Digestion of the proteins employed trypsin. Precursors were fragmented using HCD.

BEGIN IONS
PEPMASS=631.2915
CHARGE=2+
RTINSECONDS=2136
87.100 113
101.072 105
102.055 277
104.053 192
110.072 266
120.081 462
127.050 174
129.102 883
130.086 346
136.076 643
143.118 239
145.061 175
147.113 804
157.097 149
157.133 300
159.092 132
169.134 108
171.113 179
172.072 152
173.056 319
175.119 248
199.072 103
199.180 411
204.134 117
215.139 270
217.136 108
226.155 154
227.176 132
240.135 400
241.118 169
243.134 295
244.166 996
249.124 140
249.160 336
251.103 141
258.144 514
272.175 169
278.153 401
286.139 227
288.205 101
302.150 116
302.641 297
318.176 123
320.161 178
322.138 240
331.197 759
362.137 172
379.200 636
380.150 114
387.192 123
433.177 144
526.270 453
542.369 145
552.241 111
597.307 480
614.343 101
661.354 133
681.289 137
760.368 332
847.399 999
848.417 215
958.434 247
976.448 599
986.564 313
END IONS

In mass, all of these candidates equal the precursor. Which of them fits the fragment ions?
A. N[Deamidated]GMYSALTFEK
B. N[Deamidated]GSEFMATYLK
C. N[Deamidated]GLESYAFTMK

Option C: N[Deamidated]GLESYAFTMK.

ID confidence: strong, 95%
Explained peaks:
102.055  immonium E
104.053  immonium M
120.081  immonium F
129.102  y1-H2O
130.086  y1-NH3
136.076  immonium Y
143.118  internal-GL-CO
145.061  a2
147.113  y1
171.113  internal-GL
173.056  b2
215.139  internal-LE-CO
243.134  internal-LE
249.124  internal-FT
251.103  internal-SY
258.144  a3
278.153  y2
286.139  b3
302.150  internal-AFT-H2O
320.161  internal-AFT
322.138  internal-SYA
379.200  y3
526.270  y4
597.307  y5
760.368  y6
847.399  y7
958.434  y8-H2O
976.448  y8